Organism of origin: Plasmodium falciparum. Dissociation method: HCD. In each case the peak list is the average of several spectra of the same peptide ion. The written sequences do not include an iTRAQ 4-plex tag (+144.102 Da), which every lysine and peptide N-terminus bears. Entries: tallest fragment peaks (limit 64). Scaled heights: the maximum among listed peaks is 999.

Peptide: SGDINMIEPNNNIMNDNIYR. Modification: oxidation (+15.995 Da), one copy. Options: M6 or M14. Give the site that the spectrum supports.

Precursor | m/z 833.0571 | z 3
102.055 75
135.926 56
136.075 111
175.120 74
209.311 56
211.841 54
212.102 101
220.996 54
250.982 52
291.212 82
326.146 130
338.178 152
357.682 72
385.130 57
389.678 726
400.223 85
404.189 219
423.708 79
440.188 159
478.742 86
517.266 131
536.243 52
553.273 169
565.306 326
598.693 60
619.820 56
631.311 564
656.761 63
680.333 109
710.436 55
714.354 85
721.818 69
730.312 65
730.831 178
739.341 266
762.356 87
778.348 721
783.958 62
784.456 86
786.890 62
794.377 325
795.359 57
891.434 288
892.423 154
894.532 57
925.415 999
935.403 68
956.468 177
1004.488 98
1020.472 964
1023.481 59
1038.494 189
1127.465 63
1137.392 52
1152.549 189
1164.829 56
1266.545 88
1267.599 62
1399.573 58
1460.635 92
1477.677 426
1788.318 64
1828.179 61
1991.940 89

M6, not M14, is consistent with b6 at 778.348, b8 at 1020.472 and y12 at 1477.677. The modified residue is M6: SGDINM[Oxidation]IEPNNNIMNDNIYR.

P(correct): 99%
Assignments: {"immonium E": 102.055, "immonium Y": 136.075, "y1": 175.120, "internal-PN": 212.102, "internal-PNN": 326.146, "y2": 338.178, "b3": 404.189, "internal-PNNN": 440.188, "b4": 517.266, "internal-PNNNI": 553.273, "y4": 565.306, "b5": 631.311, "y5": 680.333, "b6-CH4SO": 714.354, "y12-NH3²⁺": 730.831, "y12²⁺": 739.341, "b6": 778.348, "y6": 794.377, "y13-NH3²⁺": 795.359, "b7": 891.434, "b7 M+1": 892.423, "y7": 925.415, "b8-CH4SO": 956.468, "b8": 1020.472, "y8": 1038.494, "y9": 1152.549, "y12-NH3": 1460.635, "y12": 1477.677}